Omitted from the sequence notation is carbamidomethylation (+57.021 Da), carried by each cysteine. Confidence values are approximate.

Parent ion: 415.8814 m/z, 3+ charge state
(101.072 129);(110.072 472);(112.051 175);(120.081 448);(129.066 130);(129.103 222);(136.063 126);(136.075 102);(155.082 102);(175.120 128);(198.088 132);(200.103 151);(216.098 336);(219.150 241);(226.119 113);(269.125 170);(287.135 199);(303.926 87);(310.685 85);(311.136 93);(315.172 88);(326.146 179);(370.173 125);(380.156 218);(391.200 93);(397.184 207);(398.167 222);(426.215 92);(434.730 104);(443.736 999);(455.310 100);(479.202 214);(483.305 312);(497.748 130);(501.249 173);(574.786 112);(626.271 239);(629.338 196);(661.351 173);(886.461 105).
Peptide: RVGVAHFGSCR
Confidence: good
Not ruled out: none found
Modifications: only the fixed ones | Calculated mass: 1244.6197 Da | Explained intensity: 26% | Cleavages seen: 4 of 10 | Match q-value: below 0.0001 | Taxon: Mus musculus | Observed mass: 1244.622 Da | Residues whose order the peaks leave open: R1-A5, G8-C10
Peaks accounted for: 175.120 (y1) | 479.202 (y4) | 626.271 (y5) | 483.305 (b5) | 310.685 (b6^2) | 455.310 (a5) | 110.072 (imm H) | 120.081 (imm F)

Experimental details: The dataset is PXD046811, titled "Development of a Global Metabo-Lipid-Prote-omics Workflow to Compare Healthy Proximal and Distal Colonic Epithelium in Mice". The sample is from Mus musculus. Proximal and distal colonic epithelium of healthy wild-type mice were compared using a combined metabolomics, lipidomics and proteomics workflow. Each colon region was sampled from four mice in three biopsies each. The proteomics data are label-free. Experimental condition: genotype: wild type; health: healthy. Protease for the digest: trypsin. Spectra were recorded on Q Exactive HF-X using HCD fragmentation.